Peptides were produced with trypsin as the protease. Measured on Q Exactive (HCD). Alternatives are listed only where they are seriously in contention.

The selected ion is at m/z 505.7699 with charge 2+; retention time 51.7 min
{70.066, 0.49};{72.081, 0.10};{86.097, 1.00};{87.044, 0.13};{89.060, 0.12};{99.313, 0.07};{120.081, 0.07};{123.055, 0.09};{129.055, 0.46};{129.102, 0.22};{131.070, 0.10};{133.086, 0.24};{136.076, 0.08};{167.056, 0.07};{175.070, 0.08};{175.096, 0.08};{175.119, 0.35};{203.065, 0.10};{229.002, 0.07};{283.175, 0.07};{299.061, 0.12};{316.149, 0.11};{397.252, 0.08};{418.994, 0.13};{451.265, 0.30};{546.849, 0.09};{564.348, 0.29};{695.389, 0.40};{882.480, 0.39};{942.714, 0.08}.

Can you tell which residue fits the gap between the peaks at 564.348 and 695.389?
Observed difference: 131.041. Matching residue: methionine (M). Residue mass: 131.040.

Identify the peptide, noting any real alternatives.
SDLMLYLR, probability 99%

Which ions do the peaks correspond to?
ion	m/z
imm(L/I)	86.097
imm(Y)	136.076
a2	175.070
y1	175.119
b2	203.065
b3	316.149
y3	451.265
y4	564.348
y5	695.389

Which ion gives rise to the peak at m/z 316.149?
m/z 316.149: b3, the first 3 residues (SDL), charge 1+.

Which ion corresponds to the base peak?
The signal at m/z 86.097 corresponds to imm(L/I), namely the immonium ion of leucine or isoleucine.

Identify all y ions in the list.
y1, y3, y4 and y5.